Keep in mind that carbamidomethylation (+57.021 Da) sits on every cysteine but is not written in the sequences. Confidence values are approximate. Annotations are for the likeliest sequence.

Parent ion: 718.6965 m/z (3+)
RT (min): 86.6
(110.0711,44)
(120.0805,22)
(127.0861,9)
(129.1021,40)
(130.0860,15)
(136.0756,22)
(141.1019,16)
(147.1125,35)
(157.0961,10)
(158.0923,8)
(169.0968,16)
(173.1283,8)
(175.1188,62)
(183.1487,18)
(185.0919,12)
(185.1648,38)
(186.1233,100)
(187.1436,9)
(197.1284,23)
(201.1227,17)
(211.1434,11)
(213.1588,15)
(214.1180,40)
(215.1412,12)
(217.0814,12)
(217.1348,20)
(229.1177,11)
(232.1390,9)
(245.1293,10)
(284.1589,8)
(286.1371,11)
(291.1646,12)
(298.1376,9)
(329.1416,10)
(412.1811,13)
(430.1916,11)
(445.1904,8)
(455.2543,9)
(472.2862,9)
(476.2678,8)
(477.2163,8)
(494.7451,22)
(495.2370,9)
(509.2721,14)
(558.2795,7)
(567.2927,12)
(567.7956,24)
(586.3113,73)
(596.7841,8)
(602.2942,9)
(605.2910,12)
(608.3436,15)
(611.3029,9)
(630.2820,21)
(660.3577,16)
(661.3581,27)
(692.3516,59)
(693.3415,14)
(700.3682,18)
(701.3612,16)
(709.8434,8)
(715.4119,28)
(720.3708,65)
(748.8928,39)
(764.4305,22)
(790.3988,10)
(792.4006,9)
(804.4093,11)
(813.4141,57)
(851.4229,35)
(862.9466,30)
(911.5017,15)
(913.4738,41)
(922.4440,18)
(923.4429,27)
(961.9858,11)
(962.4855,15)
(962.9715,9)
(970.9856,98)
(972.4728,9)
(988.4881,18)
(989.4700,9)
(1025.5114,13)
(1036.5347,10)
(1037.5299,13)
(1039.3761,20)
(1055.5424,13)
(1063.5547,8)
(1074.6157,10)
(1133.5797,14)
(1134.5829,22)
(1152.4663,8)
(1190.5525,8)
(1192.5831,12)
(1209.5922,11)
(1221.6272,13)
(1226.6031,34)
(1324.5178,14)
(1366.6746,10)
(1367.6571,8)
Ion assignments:
  175.1188 y1
  472.2862 y4
  715.4119 y7
  586.3113 y11^2
  692.3516 y13^2
  748.8928 y14^2
  813.4141 y15^2
  862.9466 y16^2
  913.4738 y17^2
  970.9856 y18^2
  214.1180 b2
  329.1416 b3
  430.1916 b4
  158.0923 y1-17
  1366.6746 y13-17
  804.4093 y15-18^2
  961.9858 y18-18^2
  412.1811 b4-18
  186.1233 a2
  284.1589 int VPS
  445.1904 int DTVE
  962.4855 y18-18^2 13C
Peptide matches:
* NVDTVEIPDGRQDSGVPSLR	very strong
Mods: none
Elemental formula: C89H148N28O34
Precursor error: -1.7 ppm
Share of listed intensity explained: 37%
Cleavages seen: 10 of 19
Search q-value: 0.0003
Protein match: Immunity-related GTPase family Q protein (Irgq, Q8VIM9)
Position in protein: 31-50
Organism: Mus musculus
Observed mass: 2153.068 Da
Stretches of unproven order: N1-V2, P8-D9, G10-D13, S14-V16, P17-L19

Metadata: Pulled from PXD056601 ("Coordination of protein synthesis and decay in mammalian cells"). The analysed material came from Mus musculus. Proteolysis: trypsin. The peptide ions were fragmented by HCD; the mass spectrometer was Orbitrap Exploris 480.